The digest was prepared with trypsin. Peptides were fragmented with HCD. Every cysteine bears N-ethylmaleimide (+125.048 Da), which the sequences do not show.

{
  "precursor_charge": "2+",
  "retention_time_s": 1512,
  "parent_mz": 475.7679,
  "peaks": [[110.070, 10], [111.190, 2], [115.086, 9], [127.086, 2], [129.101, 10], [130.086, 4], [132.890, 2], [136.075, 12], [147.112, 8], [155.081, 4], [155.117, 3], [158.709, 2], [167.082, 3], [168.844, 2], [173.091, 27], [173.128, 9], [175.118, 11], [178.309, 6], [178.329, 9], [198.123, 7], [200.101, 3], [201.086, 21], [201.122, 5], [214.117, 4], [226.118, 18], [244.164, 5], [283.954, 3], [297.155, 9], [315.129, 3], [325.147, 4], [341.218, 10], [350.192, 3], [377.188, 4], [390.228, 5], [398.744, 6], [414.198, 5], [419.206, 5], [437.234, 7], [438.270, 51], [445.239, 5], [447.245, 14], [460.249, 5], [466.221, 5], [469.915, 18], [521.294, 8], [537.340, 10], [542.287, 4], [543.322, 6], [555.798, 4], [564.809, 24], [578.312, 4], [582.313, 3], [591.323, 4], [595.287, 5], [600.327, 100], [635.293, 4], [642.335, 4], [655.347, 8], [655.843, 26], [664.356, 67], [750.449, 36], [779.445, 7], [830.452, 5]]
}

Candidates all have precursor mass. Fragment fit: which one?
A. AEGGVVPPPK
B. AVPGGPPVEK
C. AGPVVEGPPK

Candidate A. The counts of b and y ions that match are 9 for A, 1 for B and 4 for C.

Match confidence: confident
Identified fragments: {"438.270": "y4", "750.449": "y8", "173.091": "a2", "201.086": "b2", "129.101": "y1-H2O", "537.340": "y5", "341.218": "y3", "147.112": "y1", "244.164": "y2", "414.198": "b5", "130.086": "y1-NH3", "214.117": "GGV internal", "315.129": "b4"}